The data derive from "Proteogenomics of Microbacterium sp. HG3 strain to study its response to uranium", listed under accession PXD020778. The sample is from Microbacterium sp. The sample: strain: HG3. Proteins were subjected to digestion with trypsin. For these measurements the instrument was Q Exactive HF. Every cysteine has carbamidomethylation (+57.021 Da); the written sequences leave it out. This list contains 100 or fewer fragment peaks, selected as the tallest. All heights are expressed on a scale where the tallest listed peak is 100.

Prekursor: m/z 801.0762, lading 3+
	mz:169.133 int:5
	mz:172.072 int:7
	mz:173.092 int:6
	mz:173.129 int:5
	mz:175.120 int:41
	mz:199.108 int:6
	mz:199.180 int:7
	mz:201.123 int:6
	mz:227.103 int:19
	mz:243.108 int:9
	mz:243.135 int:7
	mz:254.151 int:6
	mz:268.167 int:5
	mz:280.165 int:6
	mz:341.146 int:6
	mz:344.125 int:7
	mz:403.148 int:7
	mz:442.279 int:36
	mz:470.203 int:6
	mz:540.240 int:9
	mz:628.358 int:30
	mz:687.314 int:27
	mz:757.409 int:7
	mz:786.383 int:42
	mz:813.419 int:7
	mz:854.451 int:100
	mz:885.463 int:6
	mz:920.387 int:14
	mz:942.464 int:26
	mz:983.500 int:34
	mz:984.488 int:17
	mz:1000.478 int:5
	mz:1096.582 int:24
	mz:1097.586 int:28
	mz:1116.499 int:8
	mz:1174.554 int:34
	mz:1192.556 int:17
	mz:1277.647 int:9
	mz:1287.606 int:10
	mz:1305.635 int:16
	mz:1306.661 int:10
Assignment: NGALRDSVEYSIIEPEWPAVR [near certain, 99%]
Chemical formula: C107H165N29O34 | Precursor error: -0.3 ppm | Intensity explained: 76% | Observed mass: 2400.207 Da | Order not fixed by the main ion series: N1-G2, L4-V8, Y10-S11, P18-V20
Peak labels: 854.45 -> y(7), 786.38 -> y(13)-NH3++, 175.12 -> y(1), 442.28 -> y(4), 1174.55 -> b(11)-H2O, 983.50 -> y(8), 628.36 -> y(5), 1097.59 -> y(9) isotope, 942.46 -> b(9), 1096.58 -> y(9), 227.10 -> int EP, 1192.56 -> b(11), 1305.64 -> b(12), 243.11 -> b(3), 1277.65 -> a(12), 243.14 -> int IE, 813.42 -> b(8), 172.07 -> b(2), 757.41 -> y(6), 199.11 -> int EP-CO, 201.12 -> int SI, 268.17 -> int PAV, 173.13 -> int SI-CO
Probably mixed in: EGATFQNGDPVTADDVVFSYDR (3+), giving 540.24 -> y(4), 687.31 -> y(5), 1000.48 -> y(8), 1116.50 -> b(11)